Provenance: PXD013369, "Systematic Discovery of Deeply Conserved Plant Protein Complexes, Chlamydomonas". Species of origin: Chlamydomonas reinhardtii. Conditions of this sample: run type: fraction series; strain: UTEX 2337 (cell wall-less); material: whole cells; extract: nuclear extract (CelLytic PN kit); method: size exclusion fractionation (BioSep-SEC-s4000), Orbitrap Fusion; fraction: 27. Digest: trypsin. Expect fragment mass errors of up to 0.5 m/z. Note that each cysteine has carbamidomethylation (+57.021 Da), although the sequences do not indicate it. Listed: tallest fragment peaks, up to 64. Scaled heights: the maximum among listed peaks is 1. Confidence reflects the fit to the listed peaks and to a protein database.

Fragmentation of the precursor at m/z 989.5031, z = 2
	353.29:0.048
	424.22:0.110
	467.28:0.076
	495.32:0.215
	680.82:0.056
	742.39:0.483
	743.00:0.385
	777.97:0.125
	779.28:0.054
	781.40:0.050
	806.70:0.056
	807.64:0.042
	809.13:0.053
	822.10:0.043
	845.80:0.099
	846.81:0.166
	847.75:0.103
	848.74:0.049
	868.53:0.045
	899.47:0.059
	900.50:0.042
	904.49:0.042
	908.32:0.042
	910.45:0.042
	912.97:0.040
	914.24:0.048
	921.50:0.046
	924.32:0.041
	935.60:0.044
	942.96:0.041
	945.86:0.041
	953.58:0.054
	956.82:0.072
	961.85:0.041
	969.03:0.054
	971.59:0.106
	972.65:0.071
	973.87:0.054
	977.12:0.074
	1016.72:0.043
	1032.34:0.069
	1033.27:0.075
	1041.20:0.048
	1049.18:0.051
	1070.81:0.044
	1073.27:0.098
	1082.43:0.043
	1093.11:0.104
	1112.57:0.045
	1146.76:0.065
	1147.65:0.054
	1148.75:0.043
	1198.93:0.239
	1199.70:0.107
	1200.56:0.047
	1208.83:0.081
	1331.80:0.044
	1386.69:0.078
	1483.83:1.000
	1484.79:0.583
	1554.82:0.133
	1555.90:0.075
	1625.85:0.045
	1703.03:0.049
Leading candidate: APLAAAPPTGVQQEAAGGDTR, 0.98
Molecular formula: C83H136N26O30
Calculated monoisotopic mass: 1976.9916 Da
Precursor error: +0.0 ppm
Share of listed intensity explained: 47%
Bond coverage: 7 of 20
Protein match: Uncharacterized protein (CHLRE_06g278237v5, A0A2K3DP91)
Location: 1225-1245
Species: Chlamydomonas reinhardtii
Labelled peaks: y15 at 1483.83; y15 isotope at 1484.79; y15^2+ at 742.39; b6 at 495.32; y16 at 1554.82; y16^2+ at 777.97; b5 at 424.22; y14 at 1386.69; a6 at 467.28; y16 isotope at 1555.90; b19 at 1703.03; b4 at 353.29; y17 at 1625.85; b14 at 1331.80; y9 at 904.49